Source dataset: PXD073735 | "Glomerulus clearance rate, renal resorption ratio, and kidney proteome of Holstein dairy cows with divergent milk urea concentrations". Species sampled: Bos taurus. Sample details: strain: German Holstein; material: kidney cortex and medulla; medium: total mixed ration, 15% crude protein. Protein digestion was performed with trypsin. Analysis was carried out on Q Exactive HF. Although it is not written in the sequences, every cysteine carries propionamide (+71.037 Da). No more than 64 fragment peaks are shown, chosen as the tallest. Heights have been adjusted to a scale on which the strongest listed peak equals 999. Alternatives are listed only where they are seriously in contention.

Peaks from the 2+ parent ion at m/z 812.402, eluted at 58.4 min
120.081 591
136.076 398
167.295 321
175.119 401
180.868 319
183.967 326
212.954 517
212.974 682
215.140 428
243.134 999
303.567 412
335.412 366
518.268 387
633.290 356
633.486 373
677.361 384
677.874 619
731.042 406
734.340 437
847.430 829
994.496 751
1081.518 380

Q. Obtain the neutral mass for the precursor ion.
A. Result 1622.789 Da; calc: (m/z − 1.00728) × 2.

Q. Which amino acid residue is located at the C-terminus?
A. It is arginine (R).

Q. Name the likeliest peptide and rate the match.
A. LEVSNSFLTDASQGR (very strong, 99%)

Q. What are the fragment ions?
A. 175.119 y1, 518.268 y5, 633.290 y6, 734.340 y7, 847.430 y8, 994.496 y9, 1081.518 y10, 243.134 b2, 215.140 a2, 120.081 imm. F